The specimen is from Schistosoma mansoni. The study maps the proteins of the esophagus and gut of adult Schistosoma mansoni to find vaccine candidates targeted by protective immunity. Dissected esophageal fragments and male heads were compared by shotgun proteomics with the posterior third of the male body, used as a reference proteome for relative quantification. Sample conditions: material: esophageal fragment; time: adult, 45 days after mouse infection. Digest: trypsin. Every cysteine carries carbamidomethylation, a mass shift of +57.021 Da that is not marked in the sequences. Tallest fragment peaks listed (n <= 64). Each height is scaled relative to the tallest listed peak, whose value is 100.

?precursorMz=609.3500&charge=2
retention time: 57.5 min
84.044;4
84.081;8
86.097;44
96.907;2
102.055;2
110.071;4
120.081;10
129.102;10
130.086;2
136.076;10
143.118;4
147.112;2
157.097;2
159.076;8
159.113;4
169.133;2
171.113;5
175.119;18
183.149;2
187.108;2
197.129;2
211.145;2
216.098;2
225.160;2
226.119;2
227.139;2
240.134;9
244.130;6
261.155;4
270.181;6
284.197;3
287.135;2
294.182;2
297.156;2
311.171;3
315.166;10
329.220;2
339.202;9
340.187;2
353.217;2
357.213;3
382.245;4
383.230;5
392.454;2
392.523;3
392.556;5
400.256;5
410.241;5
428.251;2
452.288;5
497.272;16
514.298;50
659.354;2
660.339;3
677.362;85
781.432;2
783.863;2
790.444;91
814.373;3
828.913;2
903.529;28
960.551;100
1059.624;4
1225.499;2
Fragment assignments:
mz,ion
84.044,Imm-E-H2O
86.097,Imm-L/I
102.055,Imm-E
129.102,internal VG-CO
136.076,Imm-Y
143.118,internal GL-CO
157.097,internal VG
159.076,b2
159.113,internal SV-CO
171.113,internal GL
175.119,y1
183.149,internal PL-CO
187.108,internal SV
211.145,internal PL
226.119,internal SVG-H2O
240.134,b3-H2O
244.130,internal SVG
270.181,internal VGL
284.197,internal GLL
287.135,y2-NH3
297.156,b4-H2O
315.166,b4
340.187,internal PLE
357.213,internal SVGL
400.256,a5
410.241,b5-H2O
428.251,b5
497.272,y4-NH3
514.298,y4
659.354,y5-H2O
660.339,y5-NH3
677.362,y5
790.444,y6
903.529,y7
960.551,y8
1059.624,y9
Shortlist:
  ASVGLLYPLER - 0.99
PTMs: none; Elemental formula: C56H92N14O16; Theoretical neutral mass: 1216.6816 Da; Mass error: +3.2 ppm; Bonds covered: 7 of 10; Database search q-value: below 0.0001; Source protein: FACT complex subunit SSRP1 (A0A3Q0KPJ4); Residues whose order the peaks leave open: A1-S2, P8-E10